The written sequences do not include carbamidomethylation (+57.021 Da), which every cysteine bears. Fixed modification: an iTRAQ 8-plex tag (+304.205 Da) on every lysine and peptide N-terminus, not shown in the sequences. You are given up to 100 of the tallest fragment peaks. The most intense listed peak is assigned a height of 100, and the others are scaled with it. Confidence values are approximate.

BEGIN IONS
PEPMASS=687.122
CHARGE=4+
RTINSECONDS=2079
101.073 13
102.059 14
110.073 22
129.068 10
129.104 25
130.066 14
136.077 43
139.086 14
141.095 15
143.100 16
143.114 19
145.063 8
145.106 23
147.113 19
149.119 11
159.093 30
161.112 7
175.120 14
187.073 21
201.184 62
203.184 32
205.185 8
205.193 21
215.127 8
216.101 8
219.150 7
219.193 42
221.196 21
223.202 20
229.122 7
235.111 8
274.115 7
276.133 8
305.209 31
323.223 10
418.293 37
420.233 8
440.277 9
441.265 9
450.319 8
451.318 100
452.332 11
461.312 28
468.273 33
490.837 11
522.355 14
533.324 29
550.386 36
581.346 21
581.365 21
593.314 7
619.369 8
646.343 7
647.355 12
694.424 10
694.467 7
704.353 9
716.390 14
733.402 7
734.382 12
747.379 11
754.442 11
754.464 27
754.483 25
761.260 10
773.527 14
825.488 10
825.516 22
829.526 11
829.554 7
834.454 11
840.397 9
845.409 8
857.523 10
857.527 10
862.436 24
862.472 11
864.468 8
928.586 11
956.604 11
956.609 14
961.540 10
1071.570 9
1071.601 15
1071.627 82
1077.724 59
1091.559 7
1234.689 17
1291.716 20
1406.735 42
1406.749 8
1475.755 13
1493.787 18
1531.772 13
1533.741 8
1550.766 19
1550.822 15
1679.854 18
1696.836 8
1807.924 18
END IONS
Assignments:
m/z 451.318: y1
m/z 550.386: y2
m/z 754.483: y4
m/z 825.516: y5
m/z 461.312: b1
m/z 857.527: b4
m/z 956.604: b5
m/z 1071.627: b6
m/z 1234.689: b7
m/z 1291.716: b8
m/z 1406.735: b9
m/z 1493.787: b10
m/z 747.379: b10^2
m/z 1550.766: b11
m/z 1679.854: b12
m/z 1807.924: b13
m/z 1475.755: b10-H2O
m/z 1533.741: b11-NH3
m/z 276.133: int. AGF
m/z 136.077: immonium Y
m/z 159.093: immonium W
Putative peptide: RPWLVDYGDSGEQIAGFVK - 99%
Modifications: only the fixed ones; Calculated monoisotopic mass: 2744.4747 Da; Bond coverage: 15 of 18; Protein's organism: Felis catus; Residues whose order the peaks leave open: P2-L4, G16-F17

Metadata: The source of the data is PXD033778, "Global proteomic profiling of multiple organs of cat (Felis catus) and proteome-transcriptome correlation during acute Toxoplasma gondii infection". Sampled organism(s): Felis catus. Conditions of this sample: time: 7 days post-infection. Proteolysis was carried out with trypsin. For these measurements the instrument was TripleTOF 5600.